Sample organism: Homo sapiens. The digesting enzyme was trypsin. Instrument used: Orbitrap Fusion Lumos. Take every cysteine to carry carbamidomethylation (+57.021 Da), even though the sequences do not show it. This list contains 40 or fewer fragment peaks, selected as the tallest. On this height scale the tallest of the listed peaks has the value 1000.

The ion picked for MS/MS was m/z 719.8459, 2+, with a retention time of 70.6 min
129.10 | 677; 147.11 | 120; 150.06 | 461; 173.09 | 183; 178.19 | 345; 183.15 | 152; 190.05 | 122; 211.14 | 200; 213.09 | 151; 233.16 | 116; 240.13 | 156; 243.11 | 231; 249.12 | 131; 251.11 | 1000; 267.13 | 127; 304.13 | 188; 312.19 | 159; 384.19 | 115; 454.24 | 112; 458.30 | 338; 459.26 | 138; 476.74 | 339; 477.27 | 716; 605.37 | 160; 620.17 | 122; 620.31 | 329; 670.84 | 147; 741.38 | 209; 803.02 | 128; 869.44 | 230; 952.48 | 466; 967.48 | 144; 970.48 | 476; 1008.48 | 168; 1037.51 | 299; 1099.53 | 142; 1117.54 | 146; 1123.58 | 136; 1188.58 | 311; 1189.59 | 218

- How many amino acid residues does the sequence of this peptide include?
  13 residues in total.

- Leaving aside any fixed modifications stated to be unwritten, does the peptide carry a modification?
  No modification to report.

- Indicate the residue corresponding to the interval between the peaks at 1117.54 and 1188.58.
  Gap 71.04: alanine (A), residue mass 71.04.

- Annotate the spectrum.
  150.06 [y1], 251.11 [y2], 1037.51 [y9], 741.38 [b7], 869.44 [b8], 970.48 [b9], 1117.54 [b10], 1188.58 [b11], 304.13 [y3-H2O], 384.19 [b4-H2O], 952.48 [b9-H2O], 476.74 [b9-H2O++], 1099.53 [b10-H2O], 173.09 [internal AT], 183.15 [internal PL-CO], 211.14 [internal PL], 249.12 [internal TF]

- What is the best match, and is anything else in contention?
  GSEKPLEQTFATM (high, 99%)

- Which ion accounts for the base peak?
  Ion y2 is the peak at m/z 251.11: the last 2 residues (TM), charge 1+.

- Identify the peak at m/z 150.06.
  The ion at m/z 150.06 is y1, corresponding to the last residue (M), charge 1+.

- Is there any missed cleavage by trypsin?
  No site was missed.